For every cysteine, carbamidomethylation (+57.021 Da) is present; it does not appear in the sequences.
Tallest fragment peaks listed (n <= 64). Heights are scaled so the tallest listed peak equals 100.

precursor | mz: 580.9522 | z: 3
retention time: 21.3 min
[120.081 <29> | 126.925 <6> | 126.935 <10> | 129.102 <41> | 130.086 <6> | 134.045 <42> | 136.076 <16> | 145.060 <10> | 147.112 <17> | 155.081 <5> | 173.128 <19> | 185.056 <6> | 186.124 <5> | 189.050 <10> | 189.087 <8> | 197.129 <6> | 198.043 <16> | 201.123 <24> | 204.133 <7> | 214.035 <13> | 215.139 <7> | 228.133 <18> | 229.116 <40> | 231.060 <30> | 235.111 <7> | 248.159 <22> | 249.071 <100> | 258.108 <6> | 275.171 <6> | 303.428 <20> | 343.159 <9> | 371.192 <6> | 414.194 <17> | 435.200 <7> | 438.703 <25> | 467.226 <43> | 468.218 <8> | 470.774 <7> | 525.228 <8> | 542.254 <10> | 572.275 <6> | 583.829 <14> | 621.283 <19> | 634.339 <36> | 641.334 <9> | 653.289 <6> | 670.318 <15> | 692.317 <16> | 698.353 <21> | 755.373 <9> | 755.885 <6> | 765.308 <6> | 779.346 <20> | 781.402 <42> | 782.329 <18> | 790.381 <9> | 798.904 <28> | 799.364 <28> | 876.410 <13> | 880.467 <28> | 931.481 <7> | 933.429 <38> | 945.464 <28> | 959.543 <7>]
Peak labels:
ion	m/z
y1 +K	147.11
y2 +T	248.16
y6	634.34
y7 +F	781.40
y8 +V	880.47
y11^2 +TGK	583.83
y12^2 +D	641.33
y13^2 +N	698.35
y14^2 +N	755.37
y15^2 +S	798.90
b2 +GS	145.06
y1-H2O	129.10
y1-NH3	130.09
y15-NH3^2	790.38
immonium F	120.08
Sequences that fit: {"GSSNNDTGKVFGSLETK": "near certain, 99%"}
PTMs: none | Elemental formula: C72H117N21O29 | Calculated mass: 1739.8326 Da | Precursor mass error: +1.2 ppm | Bonds covered: 10 of 16 | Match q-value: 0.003 | From protein: Voltage-dependent anion-selective channel protein 2 (VDAC2, A0A2B4RHR9) | Location: 62-78 | Taxon: Stylophora pistillata | Cleavage: one end was not made by the enzyme

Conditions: Protein cleavage by trypsin. The technique used to fragment the peptides was HCD.